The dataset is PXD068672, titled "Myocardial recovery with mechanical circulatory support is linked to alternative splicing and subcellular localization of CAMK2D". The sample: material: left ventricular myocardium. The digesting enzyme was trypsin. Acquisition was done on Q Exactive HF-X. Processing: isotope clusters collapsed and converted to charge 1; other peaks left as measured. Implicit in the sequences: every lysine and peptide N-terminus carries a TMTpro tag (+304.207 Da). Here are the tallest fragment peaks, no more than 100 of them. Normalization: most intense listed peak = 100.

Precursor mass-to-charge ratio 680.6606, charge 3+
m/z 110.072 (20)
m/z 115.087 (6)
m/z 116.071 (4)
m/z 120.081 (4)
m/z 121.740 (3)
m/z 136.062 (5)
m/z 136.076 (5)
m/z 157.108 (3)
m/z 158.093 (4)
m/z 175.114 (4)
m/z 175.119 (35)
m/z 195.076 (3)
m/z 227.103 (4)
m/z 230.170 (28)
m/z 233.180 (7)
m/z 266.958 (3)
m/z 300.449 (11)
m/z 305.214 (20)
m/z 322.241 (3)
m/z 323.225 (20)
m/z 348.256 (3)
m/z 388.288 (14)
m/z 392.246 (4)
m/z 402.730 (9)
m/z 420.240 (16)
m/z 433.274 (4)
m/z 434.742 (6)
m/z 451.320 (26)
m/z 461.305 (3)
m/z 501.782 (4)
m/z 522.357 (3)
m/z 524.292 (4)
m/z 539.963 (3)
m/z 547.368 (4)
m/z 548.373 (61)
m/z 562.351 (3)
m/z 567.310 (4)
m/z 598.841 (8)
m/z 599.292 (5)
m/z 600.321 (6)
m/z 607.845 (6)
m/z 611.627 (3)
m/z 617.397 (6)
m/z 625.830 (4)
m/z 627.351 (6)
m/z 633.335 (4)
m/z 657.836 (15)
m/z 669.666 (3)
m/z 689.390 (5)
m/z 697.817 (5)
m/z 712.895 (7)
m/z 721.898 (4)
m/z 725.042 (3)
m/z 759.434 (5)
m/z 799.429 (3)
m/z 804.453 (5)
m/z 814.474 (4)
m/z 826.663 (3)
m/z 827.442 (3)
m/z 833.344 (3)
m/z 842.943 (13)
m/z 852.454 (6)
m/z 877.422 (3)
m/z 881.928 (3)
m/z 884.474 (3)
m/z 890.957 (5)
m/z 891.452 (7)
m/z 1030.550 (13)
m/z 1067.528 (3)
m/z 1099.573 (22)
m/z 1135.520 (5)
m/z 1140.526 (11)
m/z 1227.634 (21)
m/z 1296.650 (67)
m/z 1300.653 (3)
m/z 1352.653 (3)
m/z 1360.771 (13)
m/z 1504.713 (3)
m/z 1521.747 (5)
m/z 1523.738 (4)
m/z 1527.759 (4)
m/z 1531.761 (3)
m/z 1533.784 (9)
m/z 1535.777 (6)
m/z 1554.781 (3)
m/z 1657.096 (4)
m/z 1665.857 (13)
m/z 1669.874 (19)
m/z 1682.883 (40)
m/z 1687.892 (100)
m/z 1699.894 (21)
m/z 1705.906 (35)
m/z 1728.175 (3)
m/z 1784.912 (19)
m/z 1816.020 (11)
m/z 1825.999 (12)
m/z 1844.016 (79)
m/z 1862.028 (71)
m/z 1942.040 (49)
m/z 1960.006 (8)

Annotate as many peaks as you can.
y1: 451.320
y2: 548.373
b1: 420.240
b4: 804.453
b4 2+: 402.730
b6: 1030.550
y3-H3PO4: 617.397
b5-NH3: 884.474
b7-H3PO4: 1099.573
b8-H3PO4: 1227.634
b9-H3PO4 2+: 697.817
a1: 392.246
cleaved tag: 305.214

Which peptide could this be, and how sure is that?
#1 DLDRPES[Phospho]QS[Phospho]PK, probability 0.99

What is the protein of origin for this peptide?
General transcription factor 3C polypeptide 2 (GTF3C2, Q8WUA4), residues 159 to 169.

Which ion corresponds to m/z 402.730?
What appears at m/z 402.730 is b4 2+, namely the first 4 residues (DLDR), charge 2+.